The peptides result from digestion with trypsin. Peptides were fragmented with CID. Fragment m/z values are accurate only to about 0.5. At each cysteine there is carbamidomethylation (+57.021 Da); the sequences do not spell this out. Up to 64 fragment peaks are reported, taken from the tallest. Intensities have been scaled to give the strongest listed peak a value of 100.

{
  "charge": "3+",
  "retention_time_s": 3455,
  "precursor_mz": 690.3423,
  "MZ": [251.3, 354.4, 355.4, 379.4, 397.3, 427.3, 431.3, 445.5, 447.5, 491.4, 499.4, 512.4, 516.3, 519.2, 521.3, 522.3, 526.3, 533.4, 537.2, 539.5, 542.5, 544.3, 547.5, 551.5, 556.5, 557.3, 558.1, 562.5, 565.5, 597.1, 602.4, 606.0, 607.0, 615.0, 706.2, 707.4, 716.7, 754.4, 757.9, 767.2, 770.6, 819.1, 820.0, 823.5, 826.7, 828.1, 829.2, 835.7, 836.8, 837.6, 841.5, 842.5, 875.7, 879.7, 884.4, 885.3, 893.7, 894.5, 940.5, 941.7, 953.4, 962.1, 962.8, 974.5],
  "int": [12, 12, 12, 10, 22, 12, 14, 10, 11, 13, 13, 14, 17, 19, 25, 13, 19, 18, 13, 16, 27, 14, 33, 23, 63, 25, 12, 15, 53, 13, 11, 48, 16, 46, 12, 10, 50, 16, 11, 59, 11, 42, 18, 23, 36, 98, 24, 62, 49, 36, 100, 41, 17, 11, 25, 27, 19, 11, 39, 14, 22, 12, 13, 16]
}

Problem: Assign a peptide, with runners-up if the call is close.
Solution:
- EGNVHTPQEHVSIEDLHK [confident]

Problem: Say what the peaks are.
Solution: y3 at 397.3; y4 at 512.4; y6 at 754.4; y7 at 841.5; y8 at 940.5; y9++ at 539.5; y12++ at 716.7; y13++ at 767.2; y14++ at 835.7; y15++ at 885.3; b5 at 537.2; b10++ at 565.5; b11++ at 615.0; b16++ at 893.7; b5-H2O at 519.2; b10-H2O++ at 556.5; y7 M+1 at 842.5; y8 M+1 at 941.7

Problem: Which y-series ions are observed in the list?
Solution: y3, y4, y6, y7, y8, y9, y12, y13, y14 and y15.

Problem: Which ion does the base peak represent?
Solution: m/z 841.5 is identified as y7, representing the last 7 residues (SIEDLHK), charge 1+.

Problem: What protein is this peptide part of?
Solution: Succinyl-diaminopimelate desuccinylase (B9G79_17645, A0A1Z3NCR9, Bdellovibrio bacteriovorus), residues 417 to 434.